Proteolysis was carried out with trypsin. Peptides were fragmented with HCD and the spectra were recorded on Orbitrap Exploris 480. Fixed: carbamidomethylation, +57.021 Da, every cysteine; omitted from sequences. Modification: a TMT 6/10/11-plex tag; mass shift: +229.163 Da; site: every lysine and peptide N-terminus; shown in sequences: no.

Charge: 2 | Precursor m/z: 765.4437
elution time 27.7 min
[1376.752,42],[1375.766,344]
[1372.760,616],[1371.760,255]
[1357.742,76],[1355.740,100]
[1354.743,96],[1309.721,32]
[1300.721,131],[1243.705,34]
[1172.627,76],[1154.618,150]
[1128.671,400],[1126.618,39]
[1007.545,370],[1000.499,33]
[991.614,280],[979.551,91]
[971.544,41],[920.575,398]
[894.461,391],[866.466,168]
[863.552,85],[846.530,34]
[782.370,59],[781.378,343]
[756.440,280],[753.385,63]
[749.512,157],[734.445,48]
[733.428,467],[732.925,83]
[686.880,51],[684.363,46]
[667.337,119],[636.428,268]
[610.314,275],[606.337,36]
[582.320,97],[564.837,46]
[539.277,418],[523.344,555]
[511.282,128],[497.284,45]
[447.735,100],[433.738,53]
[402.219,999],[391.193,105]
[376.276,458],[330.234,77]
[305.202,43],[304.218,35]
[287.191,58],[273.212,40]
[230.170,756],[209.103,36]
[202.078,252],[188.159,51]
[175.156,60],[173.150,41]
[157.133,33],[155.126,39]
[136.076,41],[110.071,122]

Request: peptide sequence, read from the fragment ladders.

In neutral form, the 2+ precursor at m/z 765.4437 has a mass of 1528.873 Da.

y-ion ladder, read starting at the C-terminus, from H2O plus a proton (19.018):
y1 376.276: +357.258 = K(+229.16)
y2 523.344: +147.068 = F
y3 636.428: +113.084 = L/I
y4 749.512: +113.084 = L/I
y5 863.552: +114.040 = N
y6 920.575: +57.023 = G
y7 991.614: +71.039 = A
y8 1128.671: +137.057 = H
y9 1243.705: +115.034 = D
The gap from the last y ion to the whole peptide (MH+) is 286.18, which corresponds to G with the terminal +229.16

Start at 1.007 (a proton) and follow the b series from the N-terminus:
b1 287.191: +286.184 = G with the terminal +229.16
b2 402.219: +115.028 = D
b3 539.277: +137.058 = H
b4 610.314: +71.037 = A
b5 667.337: +57.023 = G
b6 781.378: +114.041 = N
b7 894.461: +113.083 = L/I
b8 1007.545: +113.084 = L/I
b9 1154.618: +147.073 = F
End of the b ladder to MH+ - H2O: 357.25 = K(+229.16)

Peptide: GDHAGNLIFK | calculated mass: 1528.877 Da. The ladders do not distinguish L from I.

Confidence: 0.99
Peak annotations: 376.276 (y1 +K) | 523.344 (y2 +F) | 636.428 (y3 +I) | 749.512 (y4 +L) | 863.552 (y5 +N) | 920.575 (y6 +G) | 991.614 (y7 +A) | 1128.671 (y8 +H) | 564.837 (y8^2) | 1243.705 (y9 +D) | 287.191 (b1 +G) | 402.219 (b2 +D) | 539.277 (b3 +H) | 610.314 (b4 +A) | 667.337 (b5 +G) | 781.378 (b6 +N) | 391.193 (b6^2) | 894.461 (b7 +L) | 447.735 (b7^2) | 1007.545 (b8 +I) | 1154.618 (b9 +F) | 846.530 (y5-NH3) | 511.282 (a3) | 582.320 (a4) | 753.385 (a6) | 866.466 (a7) | 979.551 (a8) | 1126.618 (a9) | 756.440 (precursor-H2O^2) | 209.103 (int HA) | 110.071 (Imm-H) | 230.170 (intact tag)